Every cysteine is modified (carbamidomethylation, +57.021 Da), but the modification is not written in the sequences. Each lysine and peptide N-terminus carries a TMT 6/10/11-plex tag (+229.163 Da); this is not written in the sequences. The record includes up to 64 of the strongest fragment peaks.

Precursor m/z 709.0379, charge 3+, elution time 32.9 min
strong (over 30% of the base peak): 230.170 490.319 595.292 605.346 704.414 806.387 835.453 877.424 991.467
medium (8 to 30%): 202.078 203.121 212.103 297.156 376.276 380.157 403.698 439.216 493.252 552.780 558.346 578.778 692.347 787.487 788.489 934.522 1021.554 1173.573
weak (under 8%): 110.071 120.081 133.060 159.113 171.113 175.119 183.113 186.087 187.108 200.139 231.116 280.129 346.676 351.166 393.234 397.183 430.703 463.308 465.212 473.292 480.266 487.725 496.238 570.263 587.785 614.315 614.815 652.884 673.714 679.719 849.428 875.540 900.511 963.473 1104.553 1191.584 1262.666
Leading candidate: YSDPNANISVMVDNK
Match confidence: 99%
Elemental formula: C86[13C]8H151N21[15N]2O30S; Mass error: -0.4 ppm; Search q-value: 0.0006; Measured neutral mass: 2124.092 Da; Stretches of unproven order: none
Fragment annotation: 376.28 [y(1)]; 490.32 [y(2)]; 605.35 [y(3)]; 704.41 [y(4)]; 835.45 [y(5)]; 934.52 [y(6)]; 1021.55 [y(7)]; 393.23 [b(1)]; 480.27 [b(2)]; 595.29 [b(3)]; 692.35 [b(4)]; 806.39 [b(5)]; 877.42 [b(6)]; 991.47 [b(7)]; 1104.55 [b(8)]; 1191.58 [b(9)]; 473.29 [y(2)-NH3]; 1173.57 [b(9)-H2O]; 849.43 [a(6)]; 963.47 [a(7)]; 159.11 [SV-CO internal]; 186.09 [NA internal]; 187.11 [SV internal]; 203.12 [VM-CO internal]; 212.10 [PN internal]; 231.12 [VM internal]; 397.18 [PNAN internal]; 230.17 [intact tag]

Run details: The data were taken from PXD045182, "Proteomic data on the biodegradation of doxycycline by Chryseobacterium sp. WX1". Sample organism: Chryseobacterium sp. P567. Experimental condition: strain: WX1; material: cells; time: 24 h; medium: doxycycline degradation medium. Enzyme used for proteolysis: trypsin. The instrument was Orbitrap Exploris 480, and the fragmentation method was HCD.